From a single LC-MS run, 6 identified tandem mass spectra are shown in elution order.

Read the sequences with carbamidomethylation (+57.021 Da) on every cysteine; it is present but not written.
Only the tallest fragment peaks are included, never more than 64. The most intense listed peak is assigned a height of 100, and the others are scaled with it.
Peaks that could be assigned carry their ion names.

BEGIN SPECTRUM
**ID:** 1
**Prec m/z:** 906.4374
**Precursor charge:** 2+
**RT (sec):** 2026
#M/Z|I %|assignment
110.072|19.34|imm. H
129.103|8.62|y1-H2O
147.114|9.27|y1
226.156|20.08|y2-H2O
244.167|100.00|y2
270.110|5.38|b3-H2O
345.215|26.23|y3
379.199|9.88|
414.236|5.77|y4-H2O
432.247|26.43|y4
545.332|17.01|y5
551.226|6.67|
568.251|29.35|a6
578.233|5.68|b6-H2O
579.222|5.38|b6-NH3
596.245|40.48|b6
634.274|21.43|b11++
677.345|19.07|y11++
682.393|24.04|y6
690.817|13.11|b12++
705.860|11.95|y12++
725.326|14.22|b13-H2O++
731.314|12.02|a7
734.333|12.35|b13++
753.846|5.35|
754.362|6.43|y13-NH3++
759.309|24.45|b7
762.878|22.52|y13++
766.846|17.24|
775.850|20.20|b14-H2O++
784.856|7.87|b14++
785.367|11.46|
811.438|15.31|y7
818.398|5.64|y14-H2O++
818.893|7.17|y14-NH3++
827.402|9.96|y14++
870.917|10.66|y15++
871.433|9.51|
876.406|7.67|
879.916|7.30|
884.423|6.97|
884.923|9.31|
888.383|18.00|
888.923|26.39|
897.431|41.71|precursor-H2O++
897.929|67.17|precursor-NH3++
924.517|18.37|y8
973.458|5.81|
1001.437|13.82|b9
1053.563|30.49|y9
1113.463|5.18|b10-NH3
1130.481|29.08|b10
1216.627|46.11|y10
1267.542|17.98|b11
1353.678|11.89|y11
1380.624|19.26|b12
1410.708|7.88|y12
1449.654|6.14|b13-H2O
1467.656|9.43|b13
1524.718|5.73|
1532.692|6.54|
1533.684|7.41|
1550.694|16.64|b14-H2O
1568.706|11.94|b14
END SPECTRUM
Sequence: ASENGHYELEHLSTPK
Conf.: 0.99
Monoisotopic mass: 1810.8486 Da; Precursor mass error: +6.4 ppm; Matched intensity: 85%

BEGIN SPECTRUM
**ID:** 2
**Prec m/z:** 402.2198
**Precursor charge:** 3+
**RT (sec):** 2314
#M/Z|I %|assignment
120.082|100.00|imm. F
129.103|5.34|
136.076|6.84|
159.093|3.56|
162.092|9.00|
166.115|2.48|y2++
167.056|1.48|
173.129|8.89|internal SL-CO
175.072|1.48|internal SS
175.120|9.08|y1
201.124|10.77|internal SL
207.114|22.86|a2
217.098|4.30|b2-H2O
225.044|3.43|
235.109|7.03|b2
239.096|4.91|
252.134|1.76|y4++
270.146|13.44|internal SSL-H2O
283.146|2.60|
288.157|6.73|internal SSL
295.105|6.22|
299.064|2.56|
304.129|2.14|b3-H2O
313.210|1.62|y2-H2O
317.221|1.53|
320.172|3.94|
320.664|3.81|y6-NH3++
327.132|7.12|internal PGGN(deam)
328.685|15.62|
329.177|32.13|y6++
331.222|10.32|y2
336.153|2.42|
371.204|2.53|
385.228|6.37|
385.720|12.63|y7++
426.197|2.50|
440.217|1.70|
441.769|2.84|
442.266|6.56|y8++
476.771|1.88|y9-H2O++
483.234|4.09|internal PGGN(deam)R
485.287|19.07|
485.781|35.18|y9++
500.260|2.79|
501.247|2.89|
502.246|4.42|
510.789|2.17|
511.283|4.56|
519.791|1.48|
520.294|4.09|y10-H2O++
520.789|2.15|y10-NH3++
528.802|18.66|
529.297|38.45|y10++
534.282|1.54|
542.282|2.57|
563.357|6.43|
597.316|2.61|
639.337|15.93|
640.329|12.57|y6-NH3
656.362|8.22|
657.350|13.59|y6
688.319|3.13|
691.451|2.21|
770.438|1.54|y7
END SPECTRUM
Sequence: FSSLLPGGN(deam)RR
Conf.: 0.90
Monoisotopic mass: 1203.6360 Da; Precursor mass error: +1.3 ppm; Matched intensity: 67%

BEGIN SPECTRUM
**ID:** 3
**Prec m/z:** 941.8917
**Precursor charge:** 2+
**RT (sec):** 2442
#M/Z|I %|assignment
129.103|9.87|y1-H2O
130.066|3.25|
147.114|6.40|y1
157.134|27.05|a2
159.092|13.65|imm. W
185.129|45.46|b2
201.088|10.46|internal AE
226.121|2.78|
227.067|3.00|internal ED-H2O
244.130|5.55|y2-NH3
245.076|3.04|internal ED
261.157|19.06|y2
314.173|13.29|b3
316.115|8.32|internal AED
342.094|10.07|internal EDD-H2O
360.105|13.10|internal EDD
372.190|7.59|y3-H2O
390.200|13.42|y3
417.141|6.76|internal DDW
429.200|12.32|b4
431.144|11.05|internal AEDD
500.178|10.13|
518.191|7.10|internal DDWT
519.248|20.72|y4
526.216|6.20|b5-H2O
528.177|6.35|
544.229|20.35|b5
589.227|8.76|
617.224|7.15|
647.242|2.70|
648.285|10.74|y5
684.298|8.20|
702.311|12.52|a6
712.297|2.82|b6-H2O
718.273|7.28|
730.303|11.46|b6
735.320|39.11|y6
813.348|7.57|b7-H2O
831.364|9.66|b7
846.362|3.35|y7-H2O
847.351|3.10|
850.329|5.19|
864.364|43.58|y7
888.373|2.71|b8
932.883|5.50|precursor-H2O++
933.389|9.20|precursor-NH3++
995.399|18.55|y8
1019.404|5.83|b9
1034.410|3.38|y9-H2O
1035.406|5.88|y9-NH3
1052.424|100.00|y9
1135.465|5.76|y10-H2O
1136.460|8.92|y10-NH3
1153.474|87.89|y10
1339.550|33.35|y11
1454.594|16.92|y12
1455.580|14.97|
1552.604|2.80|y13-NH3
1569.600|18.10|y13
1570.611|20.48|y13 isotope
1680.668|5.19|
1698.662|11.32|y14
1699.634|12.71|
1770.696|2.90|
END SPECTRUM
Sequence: LAEDDWTGMESEEENK
Conf.: 0.99
Monoisotopic mass: 1881.7575 Da; Precursor mass error: +6.0 ppm; Matched intensity: 89%

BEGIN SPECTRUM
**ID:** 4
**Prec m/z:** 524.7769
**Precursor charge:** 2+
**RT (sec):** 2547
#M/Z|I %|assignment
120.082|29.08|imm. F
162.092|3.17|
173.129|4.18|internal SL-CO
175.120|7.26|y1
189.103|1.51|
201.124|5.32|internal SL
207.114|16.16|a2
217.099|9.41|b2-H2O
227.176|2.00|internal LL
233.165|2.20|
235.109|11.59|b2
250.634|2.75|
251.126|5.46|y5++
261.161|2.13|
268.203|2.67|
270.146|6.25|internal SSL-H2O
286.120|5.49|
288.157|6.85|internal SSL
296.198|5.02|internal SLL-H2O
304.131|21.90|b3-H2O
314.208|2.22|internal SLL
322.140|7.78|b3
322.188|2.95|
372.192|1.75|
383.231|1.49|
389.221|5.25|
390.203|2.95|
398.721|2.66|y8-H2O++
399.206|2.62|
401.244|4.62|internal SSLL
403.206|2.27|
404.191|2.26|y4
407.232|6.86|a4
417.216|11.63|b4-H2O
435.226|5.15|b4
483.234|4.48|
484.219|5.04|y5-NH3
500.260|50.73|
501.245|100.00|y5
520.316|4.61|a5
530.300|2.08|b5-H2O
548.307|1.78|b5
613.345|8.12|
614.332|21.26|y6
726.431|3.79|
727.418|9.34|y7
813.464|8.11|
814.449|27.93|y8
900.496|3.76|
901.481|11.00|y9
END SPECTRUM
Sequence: FSSLLPGGN(deam)R
Conf.: 0.99
Monoisotopic mass: 1047.5349 Da; Precursor mass error: +4.1 ppm; Matched intensity: 75%

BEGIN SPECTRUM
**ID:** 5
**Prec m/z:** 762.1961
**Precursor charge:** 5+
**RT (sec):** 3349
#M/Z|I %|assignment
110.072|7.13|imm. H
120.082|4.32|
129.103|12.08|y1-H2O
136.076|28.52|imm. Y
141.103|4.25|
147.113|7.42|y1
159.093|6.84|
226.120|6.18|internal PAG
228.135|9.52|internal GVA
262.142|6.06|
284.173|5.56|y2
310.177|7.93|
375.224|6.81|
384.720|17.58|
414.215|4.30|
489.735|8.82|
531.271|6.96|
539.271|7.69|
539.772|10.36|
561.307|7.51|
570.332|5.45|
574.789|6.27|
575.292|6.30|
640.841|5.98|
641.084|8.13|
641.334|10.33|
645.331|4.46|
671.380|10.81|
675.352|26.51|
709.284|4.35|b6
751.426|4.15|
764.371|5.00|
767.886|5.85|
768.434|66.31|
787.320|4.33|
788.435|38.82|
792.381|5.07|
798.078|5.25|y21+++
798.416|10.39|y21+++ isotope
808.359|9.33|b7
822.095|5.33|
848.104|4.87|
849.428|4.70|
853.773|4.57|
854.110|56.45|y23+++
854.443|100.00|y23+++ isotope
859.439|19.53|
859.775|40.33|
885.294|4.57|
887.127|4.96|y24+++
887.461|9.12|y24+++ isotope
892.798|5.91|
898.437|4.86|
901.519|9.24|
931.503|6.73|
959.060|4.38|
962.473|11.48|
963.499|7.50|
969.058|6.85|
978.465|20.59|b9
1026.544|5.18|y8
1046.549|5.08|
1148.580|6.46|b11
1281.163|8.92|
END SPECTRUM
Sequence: PYM(ox)VSDVLGVAVPAGPLTTKPDYAGHQLQQIMEHK
Conf.: 0.90
Monoisotopic mass: 3805.9172 Da; Precursor mass error: +7.1 ppm; Matched intensity: 40%

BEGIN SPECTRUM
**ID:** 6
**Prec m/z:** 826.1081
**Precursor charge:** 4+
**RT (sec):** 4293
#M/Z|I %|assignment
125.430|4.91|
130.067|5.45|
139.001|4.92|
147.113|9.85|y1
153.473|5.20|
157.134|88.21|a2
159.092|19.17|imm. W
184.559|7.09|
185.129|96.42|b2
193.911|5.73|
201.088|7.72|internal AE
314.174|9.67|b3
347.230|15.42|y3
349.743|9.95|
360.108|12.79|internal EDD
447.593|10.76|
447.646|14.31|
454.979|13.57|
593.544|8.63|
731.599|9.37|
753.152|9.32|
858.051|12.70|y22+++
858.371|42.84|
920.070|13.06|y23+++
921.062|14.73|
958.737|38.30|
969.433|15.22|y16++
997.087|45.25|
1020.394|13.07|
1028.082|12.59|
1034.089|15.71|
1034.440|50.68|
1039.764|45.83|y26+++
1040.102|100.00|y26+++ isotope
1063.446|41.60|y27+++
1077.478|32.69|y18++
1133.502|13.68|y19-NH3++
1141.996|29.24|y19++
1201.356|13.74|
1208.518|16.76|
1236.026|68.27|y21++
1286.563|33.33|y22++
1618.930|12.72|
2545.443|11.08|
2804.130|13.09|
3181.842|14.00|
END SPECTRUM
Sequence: LAEDDWTGMESEEENKKDDEEMDIDTVK
Conf.: 0.90
Monoisotopic mass: 3300.3810 Da; Precursor mass error: +6.8 ppm; Matched intensity: 61%

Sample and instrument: The sample comes from Homo sapiens. Protease used: trypsin. Acquired with HCD fragmentation.